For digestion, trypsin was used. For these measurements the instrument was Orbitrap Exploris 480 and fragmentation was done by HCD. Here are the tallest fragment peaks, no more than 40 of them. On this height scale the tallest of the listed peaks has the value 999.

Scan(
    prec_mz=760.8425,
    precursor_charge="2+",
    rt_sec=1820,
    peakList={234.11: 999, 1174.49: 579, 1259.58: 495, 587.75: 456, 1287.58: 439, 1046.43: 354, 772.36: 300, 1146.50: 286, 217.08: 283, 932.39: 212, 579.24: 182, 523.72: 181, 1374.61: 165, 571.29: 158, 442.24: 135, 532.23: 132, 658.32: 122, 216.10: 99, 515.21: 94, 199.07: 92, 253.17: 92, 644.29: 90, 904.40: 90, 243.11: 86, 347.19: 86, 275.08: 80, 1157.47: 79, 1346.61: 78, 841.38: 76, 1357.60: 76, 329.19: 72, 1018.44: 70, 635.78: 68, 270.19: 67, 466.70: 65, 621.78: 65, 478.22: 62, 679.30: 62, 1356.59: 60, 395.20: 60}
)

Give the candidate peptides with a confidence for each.
- LRGDESNC(cam)NQLSQ (99%)

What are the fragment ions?
234.11 (y(2)) | 347.19 (y(3)) | 270.19 (b(2)) | 442.24 (b(4)) | 658.32 (b(6)) | 772.36 (b(7)) | 932.39 (b(8)) | 466.70 (b(8)²⁺) | 1046.43 (b(9)) | 523.72 (b(9)²⁺) | 1174.49 (b(10)) | 587.75 (b(10)²⁺) | 1287.58 (b(11)) | 644.29 (b(11)²⁺) | 1374.61 (b(12)) | 216.10 (y(2)-H2O) | 217.08 (y(2)-NH3) | 329.19 (y(3)-H2O) | 253.17 (b(2)-NH3) | 515.21 (b(9)-NH3²⁺) | 1157.47 (b(10)-NH3) | 579.24 (b(10)-NH3²⁺) | 635.78 (b(11)-NH3²⁺) | 1356.59 (b(12)-H2O) | 1357.60 (b(12)-NH3) | 679.30 (b(12)-NH3²⁺) | 904.40 (a(8)) | 1018.44 (a(9)) | 1146.50 (a(10)) | 1259.58 (a(11)) | 1346.61 (a(12)) | 243.11 (NQ internal) | 275.08 (NC(cam) internal)

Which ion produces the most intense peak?
The signal at m/z 234.11 is annotated y(2): the last 2 residues (SQ), charge 1+.

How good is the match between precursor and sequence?
The calculated m/z is 760.8415, so the error is +1.3 ppm.

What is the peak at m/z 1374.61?
m/z 1374.61 is labelled b(12), which refers to the first 12 residues (LRGDESNCNQLS), charge 1+.